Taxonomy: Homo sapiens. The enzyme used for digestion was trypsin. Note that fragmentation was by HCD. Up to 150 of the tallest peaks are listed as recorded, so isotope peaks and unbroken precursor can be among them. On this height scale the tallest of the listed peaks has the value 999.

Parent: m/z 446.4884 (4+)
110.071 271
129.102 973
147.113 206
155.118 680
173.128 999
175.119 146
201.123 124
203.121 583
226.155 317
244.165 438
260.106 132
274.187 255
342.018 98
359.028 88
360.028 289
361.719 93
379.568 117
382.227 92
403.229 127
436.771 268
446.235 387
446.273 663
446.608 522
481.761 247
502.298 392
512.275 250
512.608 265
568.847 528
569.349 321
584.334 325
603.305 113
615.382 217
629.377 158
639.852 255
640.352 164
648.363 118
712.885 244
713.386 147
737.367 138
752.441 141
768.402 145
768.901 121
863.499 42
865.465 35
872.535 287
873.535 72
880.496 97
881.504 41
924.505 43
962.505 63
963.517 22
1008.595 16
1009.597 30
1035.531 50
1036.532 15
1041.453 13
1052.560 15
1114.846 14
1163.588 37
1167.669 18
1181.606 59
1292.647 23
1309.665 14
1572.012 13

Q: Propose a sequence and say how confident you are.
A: VMQEQGTHPKFQKPK
Est. probability: 0.99

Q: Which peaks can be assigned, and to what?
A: 110.071 is Imm-H; 129.102 is y1-H2O; 147.113 is y1; 203.121 is a2; 226.155 is y2-H2O; 244.165 is y2; 436.771 is y7²⁺; 584.334 is y10²⁺; 629.377 is int PKFQK; 639.852 is y11-NH3²⁺; 640.352 is y11-NH3²⁺+i; 648.363 is y11²⁺; 712.885 is y12²⁺; 713.386 is y12²⁺+i; 768.402 is y13-NH3²⁺; 768.901 is y13-NH3²⁺+i; 872.535 is y7; 873.535 is y7+i; 1009.597 is y8; 1167.669 is y10